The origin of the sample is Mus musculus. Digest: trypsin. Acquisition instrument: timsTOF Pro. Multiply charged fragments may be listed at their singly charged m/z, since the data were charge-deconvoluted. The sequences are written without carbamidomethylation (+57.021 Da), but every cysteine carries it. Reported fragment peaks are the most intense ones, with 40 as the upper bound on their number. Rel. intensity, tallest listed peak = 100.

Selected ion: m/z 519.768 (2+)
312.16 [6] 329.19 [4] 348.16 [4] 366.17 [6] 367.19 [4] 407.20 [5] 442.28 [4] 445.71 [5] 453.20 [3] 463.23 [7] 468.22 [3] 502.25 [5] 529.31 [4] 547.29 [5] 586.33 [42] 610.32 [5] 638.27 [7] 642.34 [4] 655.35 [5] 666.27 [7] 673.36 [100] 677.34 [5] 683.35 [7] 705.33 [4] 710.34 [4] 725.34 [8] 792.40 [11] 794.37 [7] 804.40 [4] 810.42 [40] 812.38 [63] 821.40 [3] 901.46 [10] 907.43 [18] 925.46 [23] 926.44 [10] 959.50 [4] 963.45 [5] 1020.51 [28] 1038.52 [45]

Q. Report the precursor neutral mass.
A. With 1.00728 as the proton mass, (m/z − 1.00728) × 2 = 1037.521 Da.

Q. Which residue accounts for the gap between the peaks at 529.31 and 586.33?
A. The separation is 57.02, consistent with glycine (G) at residue mass 57.02.

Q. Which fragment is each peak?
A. 312.16 is y3-NH3, 329.19 is y3, 348.16 is b3-H2O, 366.17 is b3, 442.28 is y4, 453.20 is b4, 463.23 is y9^2, 529.31 is y5, 586.33 is y6, 655.35 is y7-H2O, 673.36 is y7, 710.34 is b7, 792.40 is y8-H2O, 810.42 is y8, 907.43 is y9-H2O, 925.46 is y9

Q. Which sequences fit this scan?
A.
  LDHSGSIGPR: very strong, 99%

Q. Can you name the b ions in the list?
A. b3, b4 and b7.